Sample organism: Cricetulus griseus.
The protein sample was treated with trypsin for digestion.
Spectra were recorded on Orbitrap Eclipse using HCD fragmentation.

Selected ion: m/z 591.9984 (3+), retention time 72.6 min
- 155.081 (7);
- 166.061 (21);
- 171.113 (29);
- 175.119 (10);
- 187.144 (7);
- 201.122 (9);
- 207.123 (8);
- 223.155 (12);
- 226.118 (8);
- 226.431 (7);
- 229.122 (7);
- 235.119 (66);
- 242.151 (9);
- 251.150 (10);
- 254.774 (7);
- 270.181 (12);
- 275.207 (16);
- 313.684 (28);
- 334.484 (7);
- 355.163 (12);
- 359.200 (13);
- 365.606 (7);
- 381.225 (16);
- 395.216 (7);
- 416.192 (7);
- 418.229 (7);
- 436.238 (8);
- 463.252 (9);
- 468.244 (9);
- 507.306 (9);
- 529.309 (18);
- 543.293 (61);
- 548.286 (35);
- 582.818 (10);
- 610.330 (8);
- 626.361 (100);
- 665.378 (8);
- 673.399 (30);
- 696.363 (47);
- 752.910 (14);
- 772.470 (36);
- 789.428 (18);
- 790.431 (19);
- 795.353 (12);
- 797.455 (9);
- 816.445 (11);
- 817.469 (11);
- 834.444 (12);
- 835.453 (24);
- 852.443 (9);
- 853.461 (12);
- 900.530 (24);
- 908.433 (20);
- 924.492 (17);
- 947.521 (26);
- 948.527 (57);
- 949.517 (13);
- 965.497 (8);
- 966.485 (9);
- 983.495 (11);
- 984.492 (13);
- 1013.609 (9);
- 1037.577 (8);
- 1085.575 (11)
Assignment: VAVLPQEISQVTQPHK
Probability correct: 90%
Modified residues: none | Error: -2.9 ppm | Backbone bonds with an ion: 7 of 15 | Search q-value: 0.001 | Protein: 5'-3' exoribonuclease 1 (Xrn1, G3GSY8) | Residues: 1257-1272 | Observed mass: 1772.973 Da | Residues whose order the peaks leave open: V1-A2, P5-E7, S9-V11, T12-Q13, P14-K16
Peak assignments: 696.363 is y12++; 171.113 is b2; 924.492 is y8; 381.225 is y3; 752.910 is y13++; 270.181 is b3; 1037.577 is y9; 610.330 is y5
Another precursor seems to contribute: HIVLSGGSTMYPGLPSR/3 at m/z 591.31, with 175.119 is y1; 251.150 is b2; 529.309 is y5; 626.361 is y6; 789.428 is y7; 983.495 is b10